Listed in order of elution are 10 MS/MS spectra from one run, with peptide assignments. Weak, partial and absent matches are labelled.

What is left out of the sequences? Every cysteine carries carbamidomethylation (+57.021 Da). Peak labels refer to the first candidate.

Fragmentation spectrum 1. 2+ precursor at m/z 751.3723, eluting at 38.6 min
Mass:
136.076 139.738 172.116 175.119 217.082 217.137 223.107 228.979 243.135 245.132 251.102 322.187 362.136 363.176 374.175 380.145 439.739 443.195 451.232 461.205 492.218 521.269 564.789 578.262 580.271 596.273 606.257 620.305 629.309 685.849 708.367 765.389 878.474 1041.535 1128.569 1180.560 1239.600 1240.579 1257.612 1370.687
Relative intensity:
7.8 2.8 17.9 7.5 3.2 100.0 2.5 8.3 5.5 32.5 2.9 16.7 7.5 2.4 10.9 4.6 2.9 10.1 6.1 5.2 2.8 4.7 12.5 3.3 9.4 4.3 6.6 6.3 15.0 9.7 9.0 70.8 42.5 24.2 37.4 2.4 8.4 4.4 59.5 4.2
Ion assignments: -
Candidate sequences: no peptide assigned

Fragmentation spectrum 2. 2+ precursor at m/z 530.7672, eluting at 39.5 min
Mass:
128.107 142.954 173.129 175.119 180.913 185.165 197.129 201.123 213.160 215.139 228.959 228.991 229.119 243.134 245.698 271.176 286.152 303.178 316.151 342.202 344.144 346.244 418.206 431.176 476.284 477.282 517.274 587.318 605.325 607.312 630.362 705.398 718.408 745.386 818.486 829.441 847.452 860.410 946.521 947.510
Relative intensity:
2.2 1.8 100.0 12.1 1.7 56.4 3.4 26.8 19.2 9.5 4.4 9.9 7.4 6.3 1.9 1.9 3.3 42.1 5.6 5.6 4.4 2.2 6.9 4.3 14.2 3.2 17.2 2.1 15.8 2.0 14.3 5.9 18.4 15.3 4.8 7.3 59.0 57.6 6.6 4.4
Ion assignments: y1+ +R (175.119); y2+ +Q (303.178); y3+ +N[Deamidated] (418.206); y4+ +V (517.274); y5+ +I (630.362); y6+ +D (745.386); y7+ +D (860.410); b2+ +SL (201.123); b3+ +D (316.151); b4+ +D (431.176); y2-NH3+ (286.152); a2+ (173.129); internal IV-CO (185.165); internal IV (213.160); internal LD (229.119); internal LDD (344.144)
Candidate sequences:
1. SLDDIVN[Deamidated]QR	near certain

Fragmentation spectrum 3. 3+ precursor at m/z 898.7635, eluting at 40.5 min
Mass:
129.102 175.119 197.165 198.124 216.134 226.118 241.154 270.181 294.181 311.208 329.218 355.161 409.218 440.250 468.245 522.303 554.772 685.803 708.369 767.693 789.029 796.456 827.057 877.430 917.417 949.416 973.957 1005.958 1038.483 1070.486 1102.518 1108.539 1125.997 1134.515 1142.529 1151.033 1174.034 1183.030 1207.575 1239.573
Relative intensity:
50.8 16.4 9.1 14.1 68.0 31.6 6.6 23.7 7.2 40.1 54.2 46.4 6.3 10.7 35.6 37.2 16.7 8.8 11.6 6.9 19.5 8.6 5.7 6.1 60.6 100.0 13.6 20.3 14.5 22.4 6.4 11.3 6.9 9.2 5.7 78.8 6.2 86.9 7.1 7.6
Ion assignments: y1+ +R (175.119); y3+ +AY (409.218); y4+ +I (522.303); y6+ +AD (708.369); y9+ +ERD (1108.539); y9++ (554.772); y11++ +M[Oxidation]D (685.803); y16++ (949.416); y17++ +I (1005.958); y18++ +E (1070.486); y19++ +Q (1134.515); y20++ +P (1183.030); y20+++ (789.029); y21++ +L (1239.573); b2+ +SK (216.134); b3+ +L (329.218); b7+ (796.456); y16-CH4SO++ (917.417); y17-CH4SO++ (973.957); y18-CH4SO++ (1038.483); y19-NH3++ (1125.997); y20-CH4SO++ (1151.033); y20-H2O++ (1174.034); y21-CH4SO++ (1207.575); b2-H2O+ (198.124); b3-H2O+ (311.208); internal PQ (226.118); internal PQE (355.161); internal LPQE (468.245)
Candidate sequences:
1. SKLPQEIPVSEDM[Oxidation]DERDADIAYR via the M+1 peak	near certain

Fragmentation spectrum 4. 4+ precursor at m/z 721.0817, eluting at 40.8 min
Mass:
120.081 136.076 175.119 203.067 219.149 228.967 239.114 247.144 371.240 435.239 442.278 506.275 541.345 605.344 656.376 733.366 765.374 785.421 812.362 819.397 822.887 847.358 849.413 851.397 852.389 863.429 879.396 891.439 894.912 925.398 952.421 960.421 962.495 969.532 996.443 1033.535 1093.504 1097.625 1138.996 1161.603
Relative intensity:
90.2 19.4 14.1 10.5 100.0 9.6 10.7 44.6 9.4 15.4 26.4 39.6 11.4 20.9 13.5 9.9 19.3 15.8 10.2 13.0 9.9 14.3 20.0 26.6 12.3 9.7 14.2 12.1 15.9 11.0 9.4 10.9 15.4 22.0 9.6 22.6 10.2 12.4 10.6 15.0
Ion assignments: y1+ +R (175.119); b2+ +VF (247.144); b8+ (891.439); b10+ +SD (1093.504); b19++ (960.421); b22++ +LED (1138.996); a2+ (219.149); immonium F (120.081); immonium Y (136.076)
Candidate sequences:
1. VFVTHSGYSDSGDGSSHQALEDIALMR via the M+2 peak	long shot
2. VFVTHSGYSDSGDGSSHQ[Deamidated]ALEDIALMR via the M+1 peak	long shot

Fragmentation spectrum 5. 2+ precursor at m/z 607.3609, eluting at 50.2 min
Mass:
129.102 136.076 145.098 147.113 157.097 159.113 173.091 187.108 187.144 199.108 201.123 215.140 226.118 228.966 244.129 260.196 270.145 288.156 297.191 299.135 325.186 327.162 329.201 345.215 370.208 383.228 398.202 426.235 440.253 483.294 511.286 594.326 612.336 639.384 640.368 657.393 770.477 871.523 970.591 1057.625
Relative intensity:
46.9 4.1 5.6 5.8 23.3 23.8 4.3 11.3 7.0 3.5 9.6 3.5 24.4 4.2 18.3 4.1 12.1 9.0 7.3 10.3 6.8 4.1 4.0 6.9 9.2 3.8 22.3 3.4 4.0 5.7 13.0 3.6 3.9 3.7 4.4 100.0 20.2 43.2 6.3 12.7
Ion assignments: y1+ +K (147.113); y2+ +L (260.196); y6+ (657.393); y6++ (329.201); y7+ +I (770.477); y8+ +T (871.523); y9+ +V (970.591); y10+ +S (1057.625); b2+ +GV (157.097); b3+ +S (244.129); y6-H2O+ (639.384); y6-NH3+ (640.368); b3-H2O+ (226.118); b4-H2O+ (325.186); b5-H2O+ (426.235); a2+ (129.102); internal VS-CO (159.113); internal VS (187.108); internal TI-CO (187.144); internal VT (201.123); internal TI (215.140); internal SVT-H2O (270.145); internal SVT (288.156); internal PSN (299.135); internal PSNV (398.202); internal PSNVL (511.286)
Candidate sequences:
1. GVSVTIPSNVLK	near certain

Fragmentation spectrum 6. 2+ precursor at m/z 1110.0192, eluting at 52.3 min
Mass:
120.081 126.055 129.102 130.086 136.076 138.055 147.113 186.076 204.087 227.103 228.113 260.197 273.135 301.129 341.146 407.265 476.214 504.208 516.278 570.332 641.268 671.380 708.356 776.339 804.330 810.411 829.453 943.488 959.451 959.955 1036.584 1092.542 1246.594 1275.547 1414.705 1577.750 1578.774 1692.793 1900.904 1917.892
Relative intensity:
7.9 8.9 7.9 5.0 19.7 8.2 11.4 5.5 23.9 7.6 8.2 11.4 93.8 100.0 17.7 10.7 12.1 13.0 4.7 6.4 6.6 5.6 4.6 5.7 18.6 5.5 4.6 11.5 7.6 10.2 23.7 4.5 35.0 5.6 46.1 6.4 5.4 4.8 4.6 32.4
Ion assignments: y1+ +K (147.113); y2+ +L (260.197); y3+ +F (407.265); y4+ +Y (570.332); y5+ +T (671.380); y7+ +SA (829.453); y8+ +N (943.488); y12+ (1414.705); y16+ (1917.892); y16++ (959.451); b2+ +HY (301.129); b5+ +PEN (641.268); b6+ +Y (804.330); b10+ (1275.547); y1-H2O+ (129.102); y1-NH3+ (130.086); a2+ (273.135); a6+ (776.339); internal PE (227.103); internal PEN (341.146); internal YPEN (504.208); immonium F (120.081); immonium Y (136.076); y16++ M+1 (959.955)
Candidate sequences:
1. HYPENYPCTINSATYFLK via the M+1 peak	near certain

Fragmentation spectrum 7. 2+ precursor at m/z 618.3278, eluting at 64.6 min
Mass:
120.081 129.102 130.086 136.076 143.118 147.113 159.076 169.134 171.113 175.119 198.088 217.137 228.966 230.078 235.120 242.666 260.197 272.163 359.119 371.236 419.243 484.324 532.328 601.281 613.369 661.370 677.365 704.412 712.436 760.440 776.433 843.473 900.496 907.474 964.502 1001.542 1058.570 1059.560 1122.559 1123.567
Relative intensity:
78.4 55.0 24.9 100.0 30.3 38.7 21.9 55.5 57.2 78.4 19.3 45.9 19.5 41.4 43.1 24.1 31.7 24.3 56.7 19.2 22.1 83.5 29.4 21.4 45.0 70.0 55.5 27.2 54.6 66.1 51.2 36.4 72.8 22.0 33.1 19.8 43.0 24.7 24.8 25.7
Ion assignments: y1+ +R (175.119); y3+ +LM (419.243); y4+ +L (532.328); y5+ +E (661.370); y6+ +V (760.440); y7+ +M[Oxidation] (907.474); y8+ +G (964.502); y10+ +GT (1122.559); b2+ +LG (171.113); b3+ +T (272.163); y7-CH4SO+ (843.473); y8-CH4SO+ (900.496); y9-CH4SO+ (1001.542); y10-CH4SO+ (1058.570); a2+ (143.118); y10+ M+1 (1123.567)
Candidate sequences:
1. LGTGM[Oxidation]VELLMR	near certain

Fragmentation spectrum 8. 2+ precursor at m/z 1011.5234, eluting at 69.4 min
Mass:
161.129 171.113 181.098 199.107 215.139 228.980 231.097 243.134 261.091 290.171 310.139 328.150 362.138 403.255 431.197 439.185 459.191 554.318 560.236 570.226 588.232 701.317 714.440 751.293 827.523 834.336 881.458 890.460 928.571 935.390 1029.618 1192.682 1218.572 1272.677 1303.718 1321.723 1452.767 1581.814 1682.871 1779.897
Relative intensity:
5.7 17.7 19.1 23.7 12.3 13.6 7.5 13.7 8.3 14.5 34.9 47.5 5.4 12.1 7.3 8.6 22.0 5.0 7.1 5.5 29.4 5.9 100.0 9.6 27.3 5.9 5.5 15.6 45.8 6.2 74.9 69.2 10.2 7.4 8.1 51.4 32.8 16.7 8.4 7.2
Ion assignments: y1+ +K[Methyl] (161.129); y2+ +E (290.171); y3+ +I (403.255); y6+ +PTL (714.440); y7+ +L (827.523); y8+ +T (928.571); y9+ +T (1029.618); y10+ +Y (1192.682); y11+ +E (1321.723); y12+ +M (1452.767); y13+ +E (1581.814); y15+ +PT (1779.897); y15++ (890.460); b2+ +LE (243.134); b6+ (701.317); y11-H2O+ (1303.718); y15-H2O++ (881.458); a2+ (215.139); internal PT-CO (171.113); internal PT-H2O (181.098); internal PT (199.107); internal TE (231.097); internal EM (261.091); internal EPT-H2O (310.139); internal EPT (328.150); internal TEM (362.138); internal PTEM (459.191); internal PTLIE (554.318); internal PTEME (588.232); internal PTEMEY (751.293)
Candidate sequences:
1. LEPTEMEYTTLPTLIEK[Methyl]	likely
2. LEPTEMEYTTLPTLIE[Methyl]K	long shot

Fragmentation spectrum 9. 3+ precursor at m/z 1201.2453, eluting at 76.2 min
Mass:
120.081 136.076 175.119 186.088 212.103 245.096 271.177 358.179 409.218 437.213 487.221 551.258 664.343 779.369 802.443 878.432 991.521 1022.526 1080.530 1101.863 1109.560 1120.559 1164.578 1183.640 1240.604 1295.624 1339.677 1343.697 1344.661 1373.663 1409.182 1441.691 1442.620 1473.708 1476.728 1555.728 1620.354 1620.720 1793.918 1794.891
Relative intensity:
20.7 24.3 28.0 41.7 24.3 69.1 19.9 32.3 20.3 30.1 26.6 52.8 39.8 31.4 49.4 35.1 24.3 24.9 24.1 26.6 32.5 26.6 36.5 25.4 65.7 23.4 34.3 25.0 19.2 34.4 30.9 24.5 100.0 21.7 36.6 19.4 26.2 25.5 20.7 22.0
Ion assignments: y1+ +R (175.119); y8+ (802.443); y10+ +GY (1022.526); y11+ +S (1109.560); y12+ +M (1240.604); y13+ +V (1339.677); y14+ +H (1476.728); y17+ +FGL (1793.918); b3+ +GGA (186.088); immonium F (120.081); immonium Y (136.076)
Candidate sequences:
1. GGALPMIEAGVM[Oxidation]EGVDYVFGLHVMSGYPSGTLATR via the M+3 peak	toss-up
2. GGALPM[Oxidation]IEAGVMEGVDYVFGLHVMSGYPSGTLATR via the M+3 peak	long shot

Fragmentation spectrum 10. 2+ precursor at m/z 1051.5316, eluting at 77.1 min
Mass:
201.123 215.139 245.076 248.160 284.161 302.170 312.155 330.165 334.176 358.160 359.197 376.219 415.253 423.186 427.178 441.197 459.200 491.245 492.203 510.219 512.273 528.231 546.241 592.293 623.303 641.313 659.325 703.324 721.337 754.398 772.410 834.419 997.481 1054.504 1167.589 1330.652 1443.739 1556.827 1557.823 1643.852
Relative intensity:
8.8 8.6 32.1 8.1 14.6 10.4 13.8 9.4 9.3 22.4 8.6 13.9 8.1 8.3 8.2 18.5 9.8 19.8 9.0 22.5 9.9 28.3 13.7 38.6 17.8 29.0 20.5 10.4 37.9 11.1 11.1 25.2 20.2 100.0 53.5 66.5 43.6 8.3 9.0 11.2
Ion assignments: -
Candidate sequences: no reliable match

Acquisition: The enzyme used for digestion was trypsin. The measurements used Orbitrap Exploris 480 as the mass spectrometer and HCD for fragmentation.